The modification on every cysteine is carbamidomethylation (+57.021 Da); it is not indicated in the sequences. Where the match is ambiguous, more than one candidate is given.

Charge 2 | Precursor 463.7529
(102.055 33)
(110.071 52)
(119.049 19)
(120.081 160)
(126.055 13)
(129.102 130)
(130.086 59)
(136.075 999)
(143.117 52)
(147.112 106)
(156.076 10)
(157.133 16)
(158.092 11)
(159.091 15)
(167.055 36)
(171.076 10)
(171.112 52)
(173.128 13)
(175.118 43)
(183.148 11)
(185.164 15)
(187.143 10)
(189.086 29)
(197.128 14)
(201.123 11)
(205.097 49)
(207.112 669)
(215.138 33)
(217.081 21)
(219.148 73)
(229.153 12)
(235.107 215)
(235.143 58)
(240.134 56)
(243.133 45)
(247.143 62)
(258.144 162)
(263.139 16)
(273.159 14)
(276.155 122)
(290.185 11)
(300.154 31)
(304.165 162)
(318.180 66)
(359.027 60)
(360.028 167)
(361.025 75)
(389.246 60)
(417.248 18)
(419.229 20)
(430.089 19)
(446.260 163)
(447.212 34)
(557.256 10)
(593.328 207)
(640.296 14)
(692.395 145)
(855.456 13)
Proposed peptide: AYVFGLEK
ID confidence: 0.99
Molecular formula: C45H67N9O12; Calculated mass: 925.4909 Da; Error: +0.4 ppm; Intensity explained: 82%; Precursor neutral mass: 925.491 Da
Peaks accounted for: 147.112 = y1+ +K, 276.155 = y2+ +E, 446.260 = y4+ +GL, 593.328 = y5+ +F, 692.395 = y6+ +V, 855.456 = y7+ +Y, 235.107 = b2+ +AY, 129.102 = y1-H2O+, 130.086 = y1-NH3+, 258.144 = y2-H2O+, 419.229 = y7-H2O++, 207.112 = a2+, 143.117 = internal-GL-CO, 171.112 = internal-GL, 205.097 = internal-FG, 215.138 = internal-LE-CO, 219.148 = internal-VF-CO, 235.143 = internal-YV-CO, 243.133 = internal-LE, 247.143 = internal-VF, 263.139 = internal-YV, 300.154 = internal-GLE, 304.165 = internal-VFG, 318.180 = internal-FGL, 417.248 = internal-VFGL, 102.055 = immonium E, 120.081 = immonium F, 136.075 = immonium Y

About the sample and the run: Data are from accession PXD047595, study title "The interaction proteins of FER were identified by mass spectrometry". The sample comes from Arabidopsis thaliana. Bead-bound IP proteins denatured in GdmCl, filter-aided (10 kDa) trypsin digestion, C18 StageTip desalting; nano-LC C18 90 min gradient on Q Exactive Plus, top-20 DDA HCD. Sample details: genotype: FER-GFP transgenic; treatment: FER-GFP pull-down. Proteins were cut into peptides with trypsin. Instrument: Q Exactive Plus (fragmentation by HCD).